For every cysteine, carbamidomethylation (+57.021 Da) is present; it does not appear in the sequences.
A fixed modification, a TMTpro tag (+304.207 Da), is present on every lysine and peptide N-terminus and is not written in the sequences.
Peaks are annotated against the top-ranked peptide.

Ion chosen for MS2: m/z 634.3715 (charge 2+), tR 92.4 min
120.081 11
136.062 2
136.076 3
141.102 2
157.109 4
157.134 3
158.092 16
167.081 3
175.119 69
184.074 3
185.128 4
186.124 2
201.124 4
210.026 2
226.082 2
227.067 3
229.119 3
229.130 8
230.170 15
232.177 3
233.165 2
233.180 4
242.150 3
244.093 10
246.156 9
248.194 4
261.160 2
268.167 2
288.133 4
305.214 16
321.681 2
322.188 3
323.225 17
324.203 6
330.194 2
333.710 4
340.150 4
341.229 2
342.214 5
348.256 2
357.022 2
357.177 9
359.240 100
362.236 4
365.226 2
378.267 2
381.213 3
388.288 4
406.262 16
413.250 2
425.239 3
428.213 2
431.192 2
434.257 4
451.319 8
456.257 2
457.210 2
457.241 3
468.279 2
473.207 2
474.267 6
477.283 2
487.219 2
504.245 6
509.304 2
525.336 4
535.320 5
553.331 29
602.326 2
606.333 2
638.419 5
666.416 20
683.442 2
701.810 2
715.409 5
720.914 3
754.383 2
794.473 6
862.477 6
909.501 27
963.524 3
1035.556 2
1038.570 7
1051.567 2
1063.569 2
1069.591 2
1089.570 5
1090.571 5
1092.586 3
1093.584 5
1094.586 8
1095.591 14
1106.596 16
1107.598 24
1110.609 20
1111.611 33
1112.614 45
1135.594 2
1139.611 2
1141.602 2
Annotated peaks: 175.12 (y1), 246.16 (y2), 474.27 (y4), 602.33 (y5), 715.41 (y6), 862.48 (y7), 406.26 (b1), 553.33 (b2), 666.42 (b3), 794.47 (b4), 157.11 (y1-H2O), 158.09 (y1-NH3), 229.13 (y2-NH3), 456.26 (y4-H2O), 457.24 (y4-NH3), 535.32 (b2-H2O), 378.27 (a1), 525.34 (a2), 638.42 (a3), 357.18 (internal-QEV), 428.21 (internal-QEVA), 120.08 (immonium F), 305.21 (intact tag)
Candidates:
1) TFLQEVAR, very strong
Molecular formula: C51[13C]7H95N13[15N]2O16
Monoisotopic mass: 1266.7257 Da
Bond coverage: 6 of 7
Taxon: Mus musculus
Stretches of unproven order: E5-V6

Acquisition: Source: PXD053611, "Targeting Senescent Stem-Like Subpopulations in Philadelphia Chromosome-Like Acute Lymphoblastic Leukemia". Sample source (organism): Mus musculus. The sample: run type: fraction series; material: leukemia cells from xenograft; health: CRLF2-rearranged Ph-like B-cell acute lymphoblastic leukemia; treatment: ruxolitinib in vivo; extract: TiO2 phosphopeptide enrichment; mixed channels: ruxolitinib 0, 3, 7, 28, 56 days in two xenograft models; fraction: 20. Proteolysis: trypsin. Acquisition details: instrument Q Exactive HF, fragmentation HCD.